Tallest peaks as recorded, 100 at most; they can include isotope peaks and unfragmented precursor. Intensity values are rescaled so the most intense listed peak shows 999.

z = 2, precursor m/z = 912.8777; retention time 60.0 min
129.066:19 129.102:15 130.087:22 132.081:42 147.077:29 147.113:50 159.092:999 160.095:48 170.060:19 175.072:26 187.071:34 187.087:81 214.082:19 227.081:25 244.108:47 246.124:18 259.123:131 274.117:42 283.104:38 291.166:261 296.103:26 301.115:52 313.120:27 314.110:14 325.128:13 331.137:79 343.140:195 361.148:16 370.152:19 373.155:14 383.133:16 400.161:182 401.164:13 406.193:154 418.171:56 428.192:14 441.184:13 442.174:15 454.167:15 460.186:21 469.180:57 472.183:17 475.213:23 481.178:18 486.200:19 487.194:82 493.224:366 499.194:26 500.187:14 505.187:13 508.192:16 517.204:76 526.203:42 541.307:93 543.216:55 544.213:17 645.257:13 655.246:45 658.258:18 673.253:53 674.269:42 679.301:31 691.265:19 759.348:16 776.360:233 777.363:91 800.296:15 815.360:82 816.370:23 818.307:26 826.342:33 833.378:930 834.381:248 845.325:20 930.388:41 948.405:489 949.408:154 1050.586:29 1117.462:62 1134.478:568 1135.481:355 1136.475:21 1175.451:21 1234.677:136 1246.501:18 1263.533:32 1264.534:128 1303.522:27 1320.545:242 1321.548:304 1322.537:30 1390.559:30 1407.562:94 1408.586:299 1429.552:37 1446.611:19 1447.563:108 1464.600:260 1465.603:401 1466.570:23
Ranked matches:
1. SSWGSGEWDGPWSDGSK | 0.99
Formula: C80H105N21O29 | Monoisotopic mass: 1823.7387 Da | Precursor mass error: +1.2 ppm | Intensity explained: 80% | Cleavages seen: 14 of 16 | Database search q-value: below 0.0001 | Protein's organism: Sordaria macrospora | Observed mass: 1823.741 Da
Explained peaks:
* 147.113 = y1
* 291.166 = y3
* 406.193 = y4
* 493.224 = y5
* 679.301 = y6
* 776.360 = y7
* 833.378 = y8
* 948.405 = y9
* 1134.478 = y10
* 1263.533 = y11
* 1320.545 = y12
* 1407.562 = y13
* 1464.600 = y14
* 175.072 = b2
* 361.148 = b3
* 418.171 = b4
* 691.265 = b7
* 129.102 = y1-H2O
* 130.087 = y1-NH3
* 475.213 = y5-H2O
* 815.360 = y8-H2O
* 930.388 = y9-H2O
* 1117.462 = y10-NH3
* 1246.501 = y11-NH3
* 1303.522 = y12-NH3
* 1390.559 = y13-NH3
* 1446.611 = y14-H2O
* 1447.563 = y14-NH3
* 343.140 = b3-H2O
* 400.161 = b4-H2O
* 487.194 = b5-H2O
* 544.213 = b6-H2O
* 673.253 = b7-H2O
* 147.077 = a2
* 187.071 = GE internal
* 244.108 = WG internal
* 246.124 = SW-CO internal
* 274.117 = SW internal
* 331.137 = SWG internal
* 428.192 = GPWS internal
* 486.200 = PWSD internal
* 543.216 = PWSDG internal
* 159.092 = Imm-W
* 160.095 = Imm-W isotope
* 401.164 = b4-H2O isotope
* 777.363 = y7 isotope
* 816.370 = y8-H2O isotope
* 834.381 = y8 isotope
* 949.408 = y9 isotope
* 1135.481 = y10 isotope
* 1136.475 = y10 2nd isotope
* 1321.548 = y12 isotope
* 1465.603 = y14 isotope

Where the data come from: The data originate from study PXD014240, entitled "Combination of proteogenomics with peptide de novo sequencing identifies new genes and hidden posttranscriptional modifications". Origin (species): Sordaria macrospora. Experimental condition: strain: R19027 (wild type); genotype: wild type; genome: PRJNA391581; material: mycelium; time: 7 days; medium: BMM liquid medium; method: trypsin digestion, pH 8. Protein cleavage by trypsin.